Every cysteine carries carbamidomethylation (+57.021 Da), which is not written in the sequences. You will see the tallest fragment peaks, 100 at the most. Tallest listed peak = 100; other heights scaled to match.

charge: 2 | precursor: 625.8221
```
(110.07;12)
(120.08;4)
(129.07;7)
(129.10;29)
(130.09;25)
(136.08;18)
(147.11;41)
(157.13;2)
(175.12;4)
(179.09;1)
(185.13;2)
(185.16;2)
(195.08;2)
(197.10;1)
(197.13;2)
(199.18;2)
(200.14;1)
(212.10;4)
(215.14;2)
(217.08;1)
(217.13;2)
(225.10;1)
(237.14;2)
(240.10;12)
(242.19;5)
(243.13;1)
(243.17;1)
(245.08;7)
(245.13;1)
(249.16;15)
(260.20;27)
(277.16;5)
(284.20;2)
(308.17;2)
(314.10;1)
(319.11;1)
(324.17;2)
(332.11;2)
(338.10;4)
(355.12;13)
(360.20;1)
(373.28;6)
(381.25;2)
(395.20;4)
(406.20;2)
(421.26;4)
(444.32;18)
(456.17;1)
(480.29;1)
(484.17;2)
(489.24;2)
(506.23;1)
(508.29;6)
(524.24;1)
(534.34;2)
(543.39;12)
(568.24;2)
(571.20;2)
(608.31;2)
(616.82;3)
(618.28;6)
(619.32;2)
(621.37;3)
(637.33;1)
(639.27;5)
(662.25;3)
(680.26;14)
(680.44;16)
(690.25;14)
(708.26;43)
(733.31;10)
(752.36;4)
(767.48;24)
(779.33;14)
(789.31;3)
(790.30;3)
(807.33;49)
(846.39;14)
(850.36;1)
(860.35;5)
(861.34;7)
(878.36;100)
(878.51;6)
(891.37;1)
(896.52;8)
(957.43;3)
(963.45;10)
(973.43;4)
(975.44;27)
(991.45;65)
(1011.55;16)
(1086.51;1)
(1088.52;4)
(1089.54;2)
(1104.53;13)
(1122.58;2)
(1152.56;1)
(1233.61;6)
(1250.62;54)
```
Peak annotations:
110.07 → immonium H
129.10 → y1-H2O
130.09 → y1-NH3
147.11 → y1
157.13 → internal AI-CO
185.13 → internal AI
197.10 → internal SH-CO
212.10 → a2
217.08 → internal ES
225.10 → internal SH
237.14 → internal HV
240.10 → b2
242.19 → y2-H2O
243.17 → y2-NH3
245.08 → internal DE
260.20 → y2
284.20 → internal VAI
308.17 → internal HVA
314.10 → internal DES-H2O
324.17 → internal SHV
332.11 → internal DES
338.10 → b3-NH3
355.12 → b3
373.28 → y3
395.20 → internal SHVA
421.26 → internal HVAI
444.32 → y4
456.17 → a4
484.17 → b4
543.39 → y5
571.20 → b5
616.82 → precursor-H2O²⁺
680.26 → a6
680.44 → y6
690.25 → b6-H2O
708.26 → b6
767.48 → y7
779.33 → a7
789.31 → b7-H2O
790.30 → b7-NH3
807.33 → b7
860.35 → b8-H2O
861.34 → b8-NH3
878.36 → b8
878.51 → y8-H2O
896.52 → y8
963.45 → a9
973.43 → b9-H2O
991.45 → b9
1011.55 → y9
1086.51 → b10-H2O
1104.53 → b10
1122.58 → y10-NH3
Sequence: [Gln->pyro-Glu]-QQDESHVAILK
How sure: 0.99
Could also be: none
Mods: cyclisation to pyroglutamate on the N-terminus; Calculated mass: 1249.6303 Da; Error: -0.5 ppm; Backbone bonds with an ion: 9 of 10; Measured neutral mass: 1249.630 Da; Order not fixed by the main ion series: Q1-Q2

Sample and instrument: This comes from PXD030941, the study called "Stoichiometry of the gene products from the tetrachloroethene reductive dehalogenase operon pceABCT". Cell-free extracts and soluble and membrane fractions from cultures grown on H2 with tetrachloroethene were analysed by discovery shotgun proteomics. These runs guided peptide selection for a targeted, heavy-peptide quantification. Proteins were digested with trypsin. The spectra were recorded on Orbitrap Exploris 480.